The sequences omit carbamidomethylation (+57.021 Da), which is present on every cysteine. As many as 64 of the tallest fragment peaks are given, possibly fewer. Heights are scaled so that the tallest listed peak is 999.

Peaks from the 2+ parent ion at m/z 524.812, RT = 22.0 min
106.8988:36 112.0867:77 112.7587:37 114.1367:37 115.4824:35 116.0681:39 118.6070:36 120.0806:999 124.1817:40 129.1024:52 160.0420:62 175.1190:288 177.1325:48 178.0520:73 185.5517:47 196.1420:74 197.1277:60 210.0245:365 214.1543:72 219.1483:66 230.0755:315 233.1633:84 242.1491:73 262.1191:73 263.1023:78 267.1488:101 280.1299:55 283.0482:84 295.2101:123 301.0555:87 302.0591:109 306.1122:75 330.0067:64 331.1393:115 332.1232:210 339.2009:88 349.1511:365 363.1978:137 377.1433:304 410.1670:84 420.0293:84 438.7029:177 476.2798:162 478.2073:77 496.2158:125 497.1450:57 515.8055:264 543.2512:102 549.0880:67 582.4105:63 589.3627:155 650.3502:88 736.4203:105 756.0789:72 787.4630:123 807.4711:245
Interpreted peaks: y1 +R 175.1190, y3 +ST 363.1978, y4 +L 476.2798, y5 +L 589.3627, y7 +AF 807.4711, b2 +QL 242.1491, a2 214.1543, precursor-H2O 2+ 515.8055, immonium R-NH3 112.0867, immonium F 120.0806
Candidate: QLAFLLSTR
Estimated confidence: 98%
Lower-ranked matches: none in contention
Chemical formula: C48H81N13O13
Monoisotopic mass: 1047.6077 Da
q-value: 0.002

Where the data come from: Sample organism: Homo sapiens. Peptides were produced with trypsin as the protease. The experiment used Orbitrap Fusion Lumos as its mass spectrometer.